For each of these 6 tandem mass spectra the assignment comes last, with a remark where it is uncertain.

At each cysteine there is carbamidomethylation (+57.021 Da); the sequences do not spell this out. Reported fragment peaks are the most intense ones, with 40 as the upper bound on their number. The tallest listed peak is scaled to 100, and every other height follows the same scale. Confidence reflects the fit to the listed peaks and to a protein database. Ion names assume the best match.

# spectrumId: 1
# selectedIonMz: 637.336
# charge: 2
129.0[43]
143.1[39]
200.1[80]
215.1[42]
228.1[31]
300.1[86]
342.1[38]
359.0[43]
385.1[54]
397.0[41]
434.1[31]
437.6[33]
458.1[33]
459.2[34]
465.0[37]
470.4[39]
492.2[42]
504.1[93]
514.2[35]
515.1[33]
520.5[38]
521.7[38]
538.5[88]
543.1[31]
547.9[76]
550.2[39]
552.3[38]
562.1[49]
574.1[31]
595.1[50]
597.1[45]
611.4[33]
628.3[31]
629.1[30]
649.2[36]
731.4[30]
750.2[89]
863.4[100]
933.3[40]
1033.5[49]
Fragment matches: 504.1 [y4], 933.3 [y8], 228.1 [b2], 129.0 [y1-18], 200.1 [a2], 628.3 [prec-18^2]
Proposed peptides:
1. NLLAQTEVEEK, very low, 30%

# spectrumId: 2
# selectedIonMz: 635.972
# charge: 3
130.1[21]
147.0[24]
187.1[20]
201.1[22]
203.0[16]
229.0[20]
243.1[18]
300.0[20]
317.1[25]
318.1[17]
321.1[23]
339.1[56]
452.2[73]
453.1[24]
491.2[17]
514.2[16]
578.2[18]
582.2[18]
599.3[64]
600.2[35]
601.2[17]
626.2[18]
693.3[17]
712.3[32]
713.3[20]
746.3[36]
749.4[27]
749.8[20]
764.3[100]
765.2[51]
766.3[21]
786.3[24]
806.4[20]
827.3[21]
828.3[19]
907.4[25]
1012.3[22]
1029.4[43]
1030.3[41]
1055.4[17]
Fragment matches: -
Proposed peptides: no peptide assigned

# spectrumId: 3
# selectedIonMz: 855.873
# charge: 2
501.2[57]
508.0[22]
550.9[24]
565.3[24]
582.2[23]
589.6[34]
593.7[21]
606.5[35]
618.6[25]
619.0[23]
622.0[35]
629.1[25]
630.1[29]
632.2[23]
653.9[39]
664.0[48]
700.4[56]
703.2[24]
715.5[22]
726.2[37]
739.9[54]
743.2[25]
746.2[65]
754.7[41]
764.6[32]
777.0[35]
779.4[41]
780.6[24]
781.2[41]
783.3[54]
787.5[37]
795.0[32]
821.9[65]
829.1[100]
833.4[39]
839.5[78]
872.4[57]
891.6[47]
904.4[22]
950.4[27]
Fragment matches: -
Proposed peptides: not identified

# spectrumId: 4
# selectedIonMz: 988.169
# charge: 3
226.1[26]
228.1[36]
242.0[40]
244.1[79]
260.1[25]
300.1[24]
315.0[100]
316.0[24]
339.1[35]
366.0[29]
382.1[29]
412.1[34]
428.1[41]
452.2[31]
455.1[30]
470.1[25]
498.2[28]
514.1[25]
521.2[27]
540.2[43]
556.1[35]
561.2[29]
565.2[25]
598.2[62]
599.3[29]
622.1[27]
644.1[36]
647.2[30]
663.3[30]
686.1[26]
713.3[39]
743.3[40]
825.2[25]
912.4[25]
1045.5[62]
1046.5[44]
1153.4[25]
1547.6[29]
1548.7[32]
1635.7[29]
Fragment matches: -
Proposed peptides: none found

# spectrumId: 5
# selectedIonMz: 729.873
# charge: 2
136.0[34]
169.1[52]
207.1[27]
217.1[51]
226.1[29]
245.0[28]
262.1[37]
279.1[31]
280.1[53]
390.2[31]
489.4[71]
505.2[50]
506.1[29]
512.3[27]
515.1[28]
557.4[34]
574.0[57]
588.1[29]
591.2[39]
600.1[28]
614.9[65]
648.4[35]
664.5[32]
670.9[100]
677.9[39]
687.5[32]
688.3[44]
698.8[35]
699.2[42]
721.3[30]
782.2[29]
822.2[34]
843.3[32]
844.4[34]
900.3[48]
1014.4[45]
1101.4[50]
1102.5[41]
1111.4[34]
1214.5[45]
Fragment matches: 262.1 [y2], 505.2 [y4], 843.3 [y7], 900.3 [y8], 1014.4 [y9], 1101.4 [y10], 1214.5 [y11], 245.0 [b2], 217.1 [a2], 588.1 [a6], 1102.5 [y10 isotope]
Proposed peptides:
1. IMLSNGPLQNESR, very high, 98%
Molecular formula: C60H103N19O21S; Theoretical neutral mass: 1457.7297 Da; Order taken from the database: I1-M2, P7-Q9, N10-E11, S12-R13

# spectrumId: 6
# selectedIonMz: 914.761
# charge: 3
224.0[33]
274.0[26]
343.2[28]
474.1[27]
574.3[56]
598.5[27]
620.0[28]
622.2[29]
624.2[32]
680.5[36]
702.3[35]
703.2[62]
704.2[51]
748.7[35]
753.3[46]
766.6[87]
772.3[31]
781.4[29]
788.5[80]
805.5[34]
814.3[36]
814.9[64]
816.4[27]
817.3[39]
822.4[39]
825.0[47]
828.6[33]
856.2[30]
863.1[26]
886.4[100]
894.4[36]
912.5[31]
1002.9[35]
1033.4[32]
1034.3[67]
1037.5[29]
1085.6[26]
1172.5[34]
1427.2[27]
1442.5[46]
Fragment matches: 703.2 [y6], 817.3 [y7], 1033.4 [y9]
Proposed peptides:
1. AEYQTAIAQIQYNNTSENPNTTDR, low, 60%

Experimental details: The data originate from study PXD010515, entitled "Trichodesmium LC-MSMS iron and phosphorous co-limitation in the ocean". Sampled organism(s): Trichodesmium erythraeum IMS101. Sample conditions: strain: IMS101. The protein sample was treated with trypsin for digestion. Mass spectrometer used: Orbitrap Fusion. The fragment scans are low resolution (about ±0.5 m/z).